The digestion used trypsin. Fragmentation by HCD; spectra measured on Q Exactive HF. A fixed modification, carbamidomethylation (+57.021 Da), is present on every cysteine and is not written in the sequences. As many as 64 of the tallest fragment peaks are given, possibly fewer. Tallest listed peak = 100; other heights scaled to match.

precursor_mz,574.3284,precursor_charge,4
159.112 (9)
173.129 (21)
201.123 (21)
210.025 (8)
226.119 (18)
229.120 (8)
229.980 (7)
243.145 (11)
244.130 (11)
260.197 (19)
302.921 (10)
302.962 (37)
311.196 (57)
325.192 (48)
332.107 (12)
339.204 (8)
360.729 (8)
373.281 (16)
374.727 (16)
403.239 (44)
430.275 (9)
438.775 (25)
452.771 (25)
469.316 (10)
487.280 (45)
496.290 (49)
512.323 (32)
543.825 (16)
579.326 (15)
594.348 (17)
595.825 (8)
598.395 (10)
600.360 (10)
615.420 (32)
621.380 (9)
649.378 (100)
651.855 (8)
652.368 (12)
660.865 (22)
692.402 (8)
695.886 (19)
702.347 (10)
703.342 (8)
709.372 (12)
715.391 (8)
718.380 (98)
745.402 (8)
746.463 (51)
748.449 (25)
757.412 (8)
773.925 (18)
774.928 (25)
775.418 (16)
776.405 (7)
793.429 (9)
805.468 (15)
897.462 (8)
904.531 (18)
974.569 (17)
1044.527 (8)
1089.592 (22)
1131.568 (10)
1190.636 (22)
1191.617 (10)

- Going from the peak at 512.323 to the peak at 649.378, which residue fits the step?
  Measured gap 137.055 versus residue mass 137.059: a match to histidine (H).

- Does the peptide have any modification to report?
  No, none to report.

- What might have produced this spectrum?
  - LRLEHVGVSLTDDLMNKLLK - firm

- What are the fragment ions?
  int. SL-CO 173.13 | int. SL 201.12 | int. GVS-H2O 226.12 | int. DL 229.12 | int. NK 243.15 | int. GVS 244.13 | y2 260.20 | b5²⁺ 325.19 | int. TDD 332.11 | y3 373.28 | b6²⁺ 374.73 | b7²⁺ 403.24 | y7²⁺ 430.28 | b8²⁺ 452.77 | int. NKLL 469.32 | b9-H2O²⁺ 487.28 | b9²⁺ 496.29 | b4 512.32 | b10-H2O²⁺ 543.83 | b11-H2O²⁺ 594.35 | y10²⁺ 595.83 | y5-NH3 598.40 | y5 615.42 | a5 621.38 | b5 649.38 | b12-H2O²⁺ 651.86 | y11²⁺ 652.37 | b12²⁺ 660.87 | y12²⁺ 695.89 | b13-H2O²⁺ 709.37 | b13²⁺ 718.38 | y6 746.46 | b6 748.45 | y14²⁺ 773.93 | b14²⁺ 774.93 | b7 805.47 | b16²⁺ 897.46 | b8 904.53 | y8 974.57 | y9 1089.59 | y10 1190.64

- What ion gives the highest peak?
  What appears at m/z 649.378 is b5, namely the first 5 residues (LRLEH), charge 1+.

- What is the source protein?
  FAST kinase domain-containing protein 5, mitochondrial (FASTKD5, Q7L8L6), residues 616 to 635.